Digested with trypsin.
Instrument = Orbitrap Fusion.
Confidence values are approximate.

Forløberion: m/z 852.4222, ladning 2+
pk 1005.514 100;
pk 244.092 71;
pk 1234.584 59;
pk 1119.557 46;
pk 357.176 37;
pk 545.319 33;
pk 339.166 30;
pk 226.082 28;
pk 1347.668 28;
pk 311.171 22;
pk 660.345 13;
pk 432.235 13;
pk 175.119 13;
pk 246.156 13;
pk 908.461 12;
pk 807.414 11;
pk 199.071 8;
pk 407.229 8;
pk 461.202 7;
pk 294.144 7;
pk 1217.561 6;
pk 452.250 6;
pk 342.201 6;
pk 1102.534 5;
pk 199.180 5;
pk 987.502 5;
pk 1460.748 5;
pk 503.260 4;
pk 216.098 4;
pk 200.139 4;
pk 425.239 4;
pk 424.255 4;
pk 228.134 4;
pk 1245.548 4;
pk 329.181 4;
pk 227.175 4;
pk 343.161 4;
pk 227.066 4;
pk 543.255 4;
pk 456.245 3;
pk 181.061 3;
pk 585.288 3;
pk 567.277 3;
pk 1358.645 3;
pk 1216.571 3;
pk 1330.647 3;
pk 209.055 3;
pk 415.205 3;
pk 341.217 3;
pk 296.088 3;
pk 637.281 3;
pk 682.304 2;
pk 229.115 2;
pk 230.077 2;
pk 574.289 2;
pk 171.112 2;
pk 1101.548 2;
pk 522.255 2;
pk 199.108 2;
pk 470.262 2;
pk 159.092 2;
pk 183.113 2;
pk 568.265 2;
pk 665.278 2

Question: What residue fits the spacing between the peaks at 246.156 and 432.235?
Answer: The observed gap, 186.079, agrees with the residue mass of tryptophan (W), 186.079.

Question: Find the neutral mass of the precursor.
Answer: Computed: 1702.830 Da. Method: (m/z − 1.00728) × 2.

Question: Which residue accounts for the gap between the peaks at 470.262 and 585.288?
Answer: The match is aspartate (D): gap 115.026, residue mass 115.027.

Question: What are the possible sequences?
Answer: ENLLDNPTFDLWAR (prob. 99%)

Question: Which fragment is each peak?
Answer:
159.092: imm W
171.112: int(PT-CO)
175.119: y1
199.108: int(PT)
199.180: int(LL-CO)
200.139: int(NL-CO)
216.098: a2
226.082: b2-H2O
227.066: b2-NH3
227.175: int(LL)
228.134: int(NL)
230.077: int(DN)
244.092: b2
246.156: y2
329.181: a3
339.166: b3-H2O
341.217: int(NLL)
342.201: int(LLD)
343.161: int(LDN)
357.176: b3
415.205: y3-NH3
432.235: y3
452.250: b4-H2O
456.245: int(NLLD)
461.202: int(PTFD)
470.262: b4
503.260: y8^2+
545.319: y4
567.277: b5-H2O
568.265: b5-NH3
574.289: int(PTFDL)
585.288: b5
660.345: y5
682.304: b6-NH3
807.414: y6
908.461: y7
987.502: y8-H2O
1005.514: y8
1101.548: y9-H2O
1102.534: y9-NH3
1119.557: y9
1216.571: y10-H2O
1217.561: y10-NH3
1234.584: y10
1330.647: y11-NH3
1347.668: y11
1460.748: y12

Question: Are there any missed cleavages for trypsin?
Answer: No missed sites.

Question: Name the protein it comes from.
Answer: BNR/Asp-box repeat domain protein (SPO2210, Q5LRB9, Ruegeria pomeroyi), residues 392 to 405.